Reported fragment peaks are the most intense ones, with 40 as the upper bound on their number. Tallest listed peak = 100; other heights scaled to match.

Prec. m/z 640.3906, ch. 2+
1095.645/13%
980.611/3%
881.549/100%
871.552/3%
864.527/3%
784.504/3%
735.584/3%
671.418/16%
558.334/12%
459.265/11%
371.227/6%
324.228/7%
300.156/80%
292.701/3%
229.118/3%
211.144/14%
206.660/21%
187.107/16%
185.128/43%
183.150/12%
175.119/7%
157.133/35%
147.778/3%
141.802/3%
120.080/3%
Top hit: AIDVPLIVGGGIR
Certainty: secure, 99%
Modified residues: none
Formula: C58H102N16O16
Calculated monoisotopic mass: 1278.7660 Da
Share of listed intensity explained: 86%
Backbone bonds with an ion: 8 of 12
From protein: Geranylgeranylglyceryl phosphate synthase (PF1039, Q8U213)
Protein's organism: Pyrococcus furiosus
What each peak is:
- 157.133: a(2)
- 175.119: y(1)
- 183.150: PL-28 internal
- 185.128: b(2)
- 211.144: PL internal
- 229.118: ID internal
- 300.156: b(3)
- 324.228: PLI internal
- 459.265: y(5)
- 558.334: y(6)
- 671.418: y(7)
- 784.504: y(8)
- 864.527: y(9)-17
- 881.549: y(9)
- 980.611: y(10)
- 1095.645: y(11)

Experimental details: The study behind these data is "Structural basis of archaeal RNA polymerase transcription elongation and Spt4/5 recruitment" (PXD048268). The sample under study is from Pyrococcus furiosus. Experimental condition: material: His-tag affinity eluate from cell lysate; genotype: His-tagged rpoD (RNA polymerase subunit D); treatment: pulldown bait: His-tagged RNA polymerase; time: 12 hours growth; medium: half-strength SME with yeast extract, peptone, pyruvate; setting: 95 °C, anaerobic. Proteolysis was carried out with trypsin. The peptides were measured on Q Exactive HF.